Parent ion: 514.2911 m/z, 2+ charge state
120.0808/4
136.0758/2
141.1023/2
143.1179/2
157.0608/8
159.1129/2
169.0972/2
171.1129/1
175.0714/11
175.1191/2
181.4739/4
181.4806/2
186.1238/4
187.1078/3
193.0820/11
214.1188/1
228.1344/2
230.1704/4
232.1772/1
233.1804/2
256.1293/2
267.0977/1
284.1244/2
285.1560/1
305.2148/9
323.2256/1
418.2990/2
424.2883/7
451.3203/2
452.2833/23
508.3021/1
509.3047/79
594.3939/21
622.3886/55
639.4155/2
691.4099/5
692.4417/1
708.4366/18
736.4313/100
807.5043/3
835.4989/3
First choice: [+304.2071]-FGLNVSS
Confidence in the match: 0.90
Modified residues: a TMTpro tag on the N-terminus; Molecular formula: C40[13C]7H75N9[15N]2O14; Calculated monoisotopic mass: 1026.5671 Da; Explained intensity: 88%; Bonds covered: 5 of 6; Termini: one end was not made by the enzyme
Assignments: 120.08 is immonium F | 143.12 is int GL-CO | 159.11 is int VS-CO | 169.10 is int VS-H2O | 171.11 is int GL | 175.07 is y2-H2O | 186.12 is int NV-CO | 187.11 is int VS | 193.08 is y2 | 214.12 is int NV | 228.13 is int LN | 285.16 is int GLN | 305.21 is intact tag | 424.29 is a1 | 452.28 is b1 | 509.30 is b2 | 594.39 is a3 | 622.39 is b3 | 708.44 is a4 | 736.43 is b4 | 807.50 is a5 | 835.50 is b5

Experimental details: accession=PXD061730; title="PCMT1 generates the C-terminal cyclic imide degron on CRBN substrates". Species listed for the study: Homo sapiens and Mus musculus. Recorded for this sample: run type: fraction series; material: hippocampus; tmt channels: wild type and Crbn knockout mice (4 each); fraction: 7. The protease here was trypsin. MS2 spectra: HCD, acquired on Orbitrap Eclipse.